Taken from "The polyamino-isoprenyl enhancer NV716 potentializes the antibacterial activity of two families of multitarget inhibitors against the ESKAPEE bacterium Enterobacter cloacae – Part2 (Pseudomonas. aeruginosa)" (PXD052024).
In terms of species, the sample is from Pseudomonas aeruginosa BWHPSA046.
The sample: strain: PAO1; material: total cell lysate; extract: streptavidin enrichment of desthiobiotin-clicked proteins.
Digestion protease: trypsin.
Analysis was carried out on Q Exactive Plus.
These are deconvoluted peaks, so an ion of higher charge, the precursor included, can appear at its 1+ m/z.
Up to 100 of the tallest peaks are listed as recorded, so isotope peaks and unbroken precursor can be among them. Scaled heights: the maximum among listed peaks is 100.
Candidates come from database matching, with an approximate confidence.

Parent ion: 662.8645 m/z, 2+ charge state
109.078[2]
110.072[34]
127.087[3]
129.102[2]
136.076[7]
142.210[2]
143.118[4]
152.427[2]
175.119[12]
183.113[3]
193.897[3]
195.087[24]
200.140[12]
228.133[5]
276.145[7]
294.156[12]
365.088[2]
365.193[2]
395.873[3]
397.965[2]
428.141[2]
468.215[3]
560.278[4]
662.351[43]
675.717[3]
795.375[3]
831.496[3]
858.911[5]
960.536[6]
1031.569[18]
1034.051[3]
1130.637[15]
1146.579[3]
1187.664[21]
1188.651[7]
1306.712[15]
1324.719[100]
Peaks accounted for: 175.12 (y1), 831.50 (y7), 960.54 (y8), 1031.57 (y9), 1130.64 (y10), 1187.66 (y11), 195.09 (b2), 294.16 (b3), 365.19 (b4), 276.15 (b3-H2O), 1324.72 (precursor), 228.13 (internal GVA), 110.07 (H immonium)
Top candidate: HGVAESEITIIR
Chance of being right: 0.99
PTMs: none
Molecular formula: C57H97N17O19
Calculated mass: 1323.7147 Da
Error: -0.2 ppm
Intensity explained: 65%
Bond coverage: 6 of 11
Protein: 6,7-dimethyl-8-ribityllumazine synthase (ribH, Q9HWX5)
Location: 43-54
Organism: Pseudomonas aeruginosa
Neutral mass: 1323.714 Da
Order taken from the database: S6-I11